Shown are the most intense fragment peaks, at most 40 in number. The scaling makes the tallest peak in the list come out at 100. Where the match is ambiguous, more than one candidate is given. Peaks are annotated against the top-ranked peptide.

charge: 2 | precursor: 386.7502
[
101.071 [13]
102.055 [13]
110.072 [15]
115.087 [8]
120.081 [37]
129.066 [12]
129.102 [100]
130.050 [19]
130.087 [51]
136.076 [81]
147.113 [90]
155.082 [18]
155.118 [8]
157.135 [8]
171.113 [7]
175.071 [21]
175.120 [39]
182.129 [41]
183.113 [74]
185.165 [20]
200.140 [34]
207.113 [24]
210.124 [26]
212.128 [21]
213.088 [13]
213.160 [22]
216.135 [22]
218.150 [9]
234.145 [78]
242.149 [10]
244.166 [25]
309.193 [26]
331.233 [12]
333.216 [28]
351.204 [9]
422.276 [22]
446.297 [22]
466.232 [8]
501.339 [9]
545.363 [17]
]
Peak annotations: 147.11 y1 +K; 234.15 y2 +S; 333.22 y3 +V; 446.30 y4 +L; 545.36 y5 +V; 129.10 y1-H2O; 130.09 y1-NH3; 216.14 y2-H2O; 210.12 b2-H2O; 309.19 b3-H2O; 422.28 b4-H2O; 101.07 a1; 200.14 a2
Peptide: QVVLVSK
ID confidence: secure, 98%
Modified residues: none | Molecular formula: C35H65N9O10 | Calculated mass: 771.4854 Da | Matched intensity: 48% | Measured neutral mass: 771.486 Da | Order not fixed by the main ion series: Q1-V2

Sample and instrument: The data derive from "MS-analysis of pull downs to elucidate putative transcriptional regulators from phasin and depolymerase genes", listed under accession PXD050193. Sample source (organism): Cupriavidus necator H16. The sample: strain: Re2058/pCB113 (derived from H16); material: promoter pull-down eluate from crude protein extract; medium: mineral salts medium with canola oil and urea; treatment: promoter DNA pull-down. The proteins underwent trypsin digestion. The experiment used Q Exactive HF as its mass spectrometer. These are deconvoluted peaks, so an ion of higher charge, the precursor included, can appear at its 1+ m/z.